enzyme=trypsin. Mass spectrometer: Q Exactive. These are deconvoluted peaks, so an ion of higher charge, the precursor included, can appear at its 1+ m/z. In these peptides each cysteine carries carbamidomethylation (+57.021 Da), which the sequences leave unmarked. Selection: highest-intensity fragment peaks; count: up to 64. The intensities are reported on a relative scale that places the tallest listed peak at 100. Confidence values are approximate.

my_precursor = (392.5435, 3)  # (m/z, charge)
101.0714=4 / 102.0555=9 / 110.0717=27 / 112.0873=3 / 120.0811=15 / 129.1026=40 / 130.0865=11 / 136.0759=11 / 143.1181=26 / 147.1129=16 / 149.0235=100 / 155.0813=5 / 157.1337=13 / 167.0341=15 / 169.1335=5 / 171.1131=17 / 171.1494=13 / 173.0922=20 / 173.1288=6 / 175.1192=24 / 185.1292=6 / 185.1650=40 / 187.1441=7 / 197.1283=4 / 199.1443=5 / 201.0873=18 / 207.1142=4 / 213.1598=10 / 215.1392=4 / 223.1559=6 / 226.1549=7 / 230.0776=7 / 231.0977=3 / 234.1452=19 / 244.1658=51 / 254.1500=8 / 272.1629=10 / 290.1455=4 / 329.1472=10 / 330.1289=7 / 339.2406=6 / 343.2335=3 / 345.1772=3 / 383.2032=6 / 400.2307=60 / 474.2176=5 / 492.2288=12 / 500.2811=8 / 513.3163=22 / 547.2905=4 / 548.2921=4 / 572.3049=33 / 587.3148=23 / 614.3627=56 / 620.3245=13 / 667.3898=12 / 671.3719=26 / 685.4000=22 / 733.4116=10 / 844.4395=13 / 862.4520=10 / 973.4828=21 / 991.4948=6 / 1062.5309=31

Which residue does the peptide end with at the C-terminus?
That is lysine (K).

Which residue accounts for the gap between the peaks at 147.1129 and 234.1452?
The separation is 87.0323, consistent with serine (S) at residue mass 87.0320.

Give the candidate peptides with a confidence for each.
LAEELKEESK (99%)

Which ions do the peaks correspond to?
102.0555	Imm-E
129.1026	y1-H2O
130.0865	y1-NH3
147.1129	y1
157.1337	a2
173.0922	y3-H2O++
185.1292	b2
234.1452	y2
330.1289	internal AEE
345.1772	y3-H2O
474.2176	y4-H2O
492.2288	y4
620.3245	y5
733.4116	y6
844.4395	y7-H2O
862.4520	y7
973.4828	y8-H2O
991.4948	y8
1062.5309	y9

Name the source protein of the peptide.
75 kDa invariant surface glycoprotein (Tb05.29K2.250, Q57VX7), residues 431 to 440 (shared; other genes: 5).